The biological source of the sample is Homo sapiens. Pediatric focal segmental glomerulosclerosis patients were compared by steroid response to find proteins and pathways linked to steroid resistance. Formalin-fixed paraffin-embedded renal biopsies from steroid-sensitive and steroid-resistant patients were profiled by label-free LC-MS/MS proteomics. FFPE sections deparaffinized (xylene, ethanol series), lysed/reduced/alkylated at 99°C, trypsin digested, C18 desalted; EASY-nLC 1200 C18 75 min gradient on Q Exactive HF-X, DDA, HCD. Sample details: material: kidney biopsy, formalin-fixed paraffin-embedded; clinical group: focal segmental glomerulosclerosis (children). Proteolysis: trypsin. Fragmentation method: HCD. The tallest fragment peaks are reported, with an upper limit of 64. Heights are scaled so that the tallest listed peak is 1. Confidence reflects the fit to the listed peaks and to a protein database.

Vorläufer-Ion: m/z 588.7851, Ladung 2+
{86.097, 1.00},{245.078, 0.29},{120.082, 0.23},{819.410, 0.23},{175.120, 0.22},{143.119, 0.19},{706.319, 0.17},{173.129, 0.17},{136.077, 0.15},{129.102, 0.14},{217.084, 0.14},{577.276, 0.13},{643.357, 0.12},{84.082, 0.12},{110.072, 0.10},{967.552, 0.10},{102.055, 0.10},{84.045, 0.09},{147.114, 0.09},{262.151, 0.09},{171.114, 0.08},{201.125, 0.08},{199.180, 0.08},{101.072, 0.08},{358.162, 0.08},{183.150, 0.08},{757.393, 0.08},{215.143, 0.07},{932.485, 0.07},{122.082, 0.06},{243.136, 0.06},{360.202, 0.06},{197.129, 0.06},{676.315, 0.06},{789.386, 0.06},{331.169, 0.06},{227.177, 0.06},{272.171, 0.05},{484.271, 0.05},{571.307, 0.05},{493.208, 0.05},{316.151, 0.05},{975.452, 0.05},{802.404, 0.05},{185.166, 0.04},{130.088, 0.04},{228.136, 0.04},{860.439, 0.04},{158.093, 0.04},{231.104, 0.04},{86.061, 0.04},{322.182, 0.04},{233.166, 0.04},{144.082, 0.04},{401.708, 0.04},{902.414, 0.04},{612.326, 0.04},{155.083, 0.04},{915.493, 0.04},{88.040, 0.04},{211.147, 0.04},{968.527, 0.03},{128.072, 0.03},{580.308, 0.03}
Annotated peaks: y1 (175.12) | y2 (262.15) | y4 (577.28) | y5 (706.32) | y6 (819.41) | y7 (932.49) | b2 (245.08) | b3 (358.16) | y1-NH3 (158.09) | a1 (88.04) | a2 (217.08) | IL-CO internal (199.18) | IL internal (227.18) | EI internal (243.14) | imm E-H2O (84.05) | imm L/I (86.10) | imm E (102.06)
Rank 1: DEILEWESR [99%]
PTMs: none; Calculated monoisotopic mass: 1175.5459 Da; Precursor error: +8.3 ppm; Intensity explained: 47%; From protein: Sorting nexin-1 (SNX1, Q13596); Protein positions: 451-459; Taxon: Homo sapiens; Neutral mass: 1175.556 Da; Order not fixed by the main ion series: D1-E2, W6-E7